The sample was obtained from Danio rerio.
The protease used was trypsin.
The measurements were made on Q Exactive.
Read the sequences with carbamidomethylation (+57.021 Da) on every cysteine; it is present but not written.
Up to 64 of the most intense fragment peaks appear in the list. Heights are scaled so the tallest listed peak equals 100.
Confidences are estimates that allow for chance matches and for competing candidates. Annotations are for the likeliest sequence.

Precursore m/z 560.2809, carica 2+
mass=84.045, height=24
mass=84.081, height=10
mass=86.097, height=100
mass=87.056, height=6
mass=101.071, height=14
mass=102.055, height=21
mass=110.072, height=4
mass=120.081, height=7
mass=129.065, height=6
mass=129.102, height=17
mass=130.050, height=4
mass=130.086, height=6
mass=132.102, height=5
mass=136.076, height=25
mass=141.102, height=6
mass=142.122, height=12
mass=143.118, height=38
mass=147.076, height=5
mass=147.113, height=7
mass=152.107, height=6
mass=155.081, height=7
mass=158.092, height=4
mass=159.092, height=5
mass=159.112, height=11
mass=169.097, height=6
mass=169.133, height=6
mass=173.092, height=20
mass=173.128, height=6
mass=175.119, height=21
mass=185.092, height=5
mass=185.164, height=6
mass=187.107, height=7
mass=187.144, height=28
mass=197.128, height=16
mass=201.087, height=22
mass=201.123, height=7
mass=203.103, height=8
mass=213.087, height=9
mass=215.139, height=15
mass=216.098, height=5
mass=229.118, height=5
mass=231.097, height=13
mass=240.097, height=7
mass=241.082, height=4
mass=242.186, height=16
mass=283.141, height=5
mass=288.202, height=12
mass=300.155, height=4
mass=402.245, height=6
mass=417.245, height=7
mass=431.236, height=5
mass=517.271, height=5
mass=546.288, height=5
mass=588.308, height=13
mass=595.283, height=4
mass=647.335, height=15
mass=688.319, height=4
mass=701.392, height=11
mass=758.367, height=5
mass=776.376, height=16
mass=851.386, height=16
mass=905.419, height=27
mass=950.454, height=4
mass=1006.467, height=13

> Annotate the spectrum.
175.119 y1 +R, 288.202 y2 +L, 417.245 y3 +E, 546.288 y4 +E, 647.335 y5 +T, 776.376 y6 +E, 905.419 y7 +E, 1006.467 y8 +T, 215.139 b2 +LT, 158.092 y1-17, 758.367 y6-18, 197.128 b2-18, 187.144 a2, 84.045 imm(E-18), 86.097 imm(L/I), 102.055 imm(E)

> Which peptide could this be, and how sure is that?
LTEETEELR [confident]

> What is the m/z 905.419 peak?
That peak, m/z 905.419, is y7: the last 7 residues (EETEELR), charge 1+.

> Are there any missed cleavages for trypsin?
Count: 0.